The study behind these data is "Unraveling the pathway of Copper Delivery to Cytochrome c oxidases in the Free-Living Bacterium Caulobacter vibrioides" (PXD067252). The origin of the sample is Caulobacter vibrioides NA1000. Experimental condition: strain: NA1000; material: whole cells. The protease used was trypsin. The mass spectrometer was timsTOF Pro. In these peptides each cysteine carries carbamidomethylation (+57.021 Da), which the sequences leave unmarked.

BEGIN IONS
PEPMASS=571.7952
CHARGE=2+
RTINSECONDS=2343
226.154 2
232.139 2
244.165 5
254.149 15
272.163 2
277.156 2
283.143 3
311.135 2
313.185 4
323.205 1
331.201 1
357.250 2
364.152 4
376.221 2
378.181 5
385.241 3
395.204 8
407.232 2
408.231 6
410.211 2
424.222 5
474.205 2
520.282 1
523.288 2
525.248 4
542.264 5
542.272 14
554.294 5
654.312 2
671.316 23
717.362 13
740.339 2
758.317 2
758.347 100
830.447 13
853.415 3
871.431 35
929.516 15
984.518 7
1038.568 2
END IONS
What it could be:
1. GTLLSEFYGR (confidence 0.99)
Modified residues: none
Precursor error: -0.8 ppm
Backbone bonds with an ion: 7 of 9
Neutral mass: 1141.576 Da
Fragment assignments: y2 = 232.14; y3 = 395.20; y4 = 542.27; y5 = 671.32; y6 = 758.35; y7 = 871.43; y8 = 984.52; b3 = 272.16; b4 = 385.24; y3-NH3 = 378.18; y4-NH3 = 525.25; y6-H2O = 740.34; y7-H2O = 853.42; b3-H2O = 254.15; a3 = 244.17; a4 = 357.25; int. SEF = 364.15